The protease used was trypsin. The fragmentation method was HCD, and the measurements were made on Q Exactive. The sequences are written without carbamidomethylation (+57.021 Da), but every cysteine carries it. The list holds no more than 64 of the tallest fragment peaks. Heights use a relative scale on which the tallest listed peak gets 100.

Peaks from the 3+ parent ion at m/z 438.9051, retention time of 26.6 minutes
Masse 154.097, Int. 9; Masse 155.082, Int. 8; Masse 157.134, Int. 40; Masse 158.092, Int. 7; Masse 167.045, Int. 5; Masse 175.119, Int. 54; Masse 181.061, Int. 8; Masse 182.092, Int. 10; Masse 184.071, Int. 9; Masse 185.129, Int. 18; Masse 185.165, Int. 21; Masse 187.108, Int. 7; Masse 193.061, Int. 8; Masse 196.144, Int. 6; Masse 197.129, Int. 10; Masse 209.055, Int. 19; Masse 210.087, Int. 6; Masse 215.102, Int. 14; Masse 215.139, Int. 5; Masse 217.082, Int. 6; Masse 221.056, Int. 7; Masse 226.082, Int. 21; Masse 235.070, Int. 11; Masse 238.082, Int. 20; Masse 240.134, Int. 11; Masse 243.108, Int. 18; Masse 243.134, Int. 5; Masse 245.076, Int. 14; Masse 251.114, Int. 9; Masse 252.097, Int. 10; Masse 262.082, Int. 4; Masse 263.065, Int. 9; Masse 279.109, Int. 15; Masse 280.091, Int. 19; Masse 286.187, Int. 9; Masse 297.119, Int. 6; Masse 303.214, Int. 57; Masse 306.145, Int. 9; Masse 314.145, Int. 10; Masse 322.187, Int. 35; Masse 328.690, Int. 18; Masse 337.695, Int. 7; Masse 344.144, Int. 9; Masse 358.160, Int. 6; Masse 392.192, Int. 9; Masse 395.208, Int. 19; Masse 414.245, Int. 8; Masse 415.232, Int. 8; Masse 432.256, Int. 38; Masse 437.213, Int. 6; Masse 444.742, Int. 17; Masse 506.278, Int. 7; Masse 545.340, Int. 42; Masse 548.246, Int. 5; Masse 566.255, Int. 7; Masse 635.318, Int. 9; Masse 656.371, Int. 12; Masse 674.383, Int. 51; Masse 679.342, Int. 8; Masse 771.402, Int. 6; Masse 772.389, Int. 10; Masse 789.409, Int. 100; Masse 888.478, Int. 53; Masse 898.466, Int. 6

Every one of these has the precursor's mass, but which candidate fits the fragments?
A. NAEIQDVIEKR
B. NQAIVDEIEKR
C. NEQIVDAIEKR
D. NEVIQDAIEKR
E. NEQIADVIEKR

B; NQAIVDEIEKR.

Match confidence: 99%
Marked peaks: 157.134 is int. AI-CO, 158.092 is y1-NH3, 175.119 is y1, 185.129 is int. AI, 187.108 is int. VD-CO, 215.102 is int. VD, 215.139 is int. EI-CO, 217.082 is int. DE-CO, 226.082 is b2-NH3, 243.108 is b2, 243.134 is int. EI, 245.076 is int. DE, 286.187 is y2-NH3, 297.119 is b3-NH3, 303.214 is y2, 314.145 is b3, 328.690 is y5-H2O 2+, 337.695 is y5 2+, 344.144 is int. VDE, 358.160 is int. DEI, 395.208 is y6 2+, 414.245 is y3-H2O, 415.232 is y3-NH3, 432.256 is y3, 444.742 is y7 2+, 545.340 is y4, 656.371 is y5-H2O, 674.383 is y5, 771.402 is y6-H2O, 772.389 is y6-NH3, 789.409 is y6, 888.478 is y7